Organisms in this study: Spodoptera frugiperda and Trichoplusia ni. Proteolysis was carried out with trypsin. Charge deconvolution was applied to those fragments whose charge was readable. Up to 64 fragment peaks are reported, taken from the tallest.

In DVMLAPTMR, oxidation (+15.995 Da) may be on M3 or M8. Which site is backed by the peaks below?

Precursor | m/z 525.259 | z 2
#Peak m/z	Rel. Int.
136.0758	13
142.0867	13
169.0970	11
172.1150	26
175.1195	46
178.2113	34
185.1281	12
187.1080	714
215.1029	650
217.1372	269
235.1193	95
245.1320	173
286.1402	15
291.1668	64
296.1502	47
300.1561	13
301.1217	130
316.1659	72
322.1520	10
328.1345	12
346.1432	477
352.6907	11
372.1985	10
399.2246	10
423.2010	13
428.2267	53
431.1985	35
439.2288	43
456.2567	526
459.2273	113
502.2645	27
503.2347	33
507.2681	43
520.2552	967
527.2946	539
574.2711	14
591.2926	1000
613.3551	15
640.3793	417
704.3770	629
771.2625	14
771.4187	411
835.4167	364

On the basis of y4 at 520.2552, y5 at 591.2926 and y6 at 704.3770, the site that fits is M8, not M3. The modification sits at M8, so the peptide is DVMLAPTM[Oxidation]R.

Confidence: 0.99
Fragment ions:
mz,ion
169.0970,internal AP
175.1195,y1
185.1281,internal LA
187.1080,a2
215.1029,b2
217.1372,internal ML-CO
245.1320,internal ML
296.1502,y5++
322.1520,y2
328.1345,b3-H2O
346.1432,b3
352.6907,y6++
423.2010,y3
456.2567,y4-CH4SO
459.2273,b4
520.2552,y4
527.2946,y5-CH4SO
574.2711,y5-NH3
591.2926,y5
640.3793,y6-CH4SO
704.3770,y6
771.4187,y7-CH4SO
835.4167,y7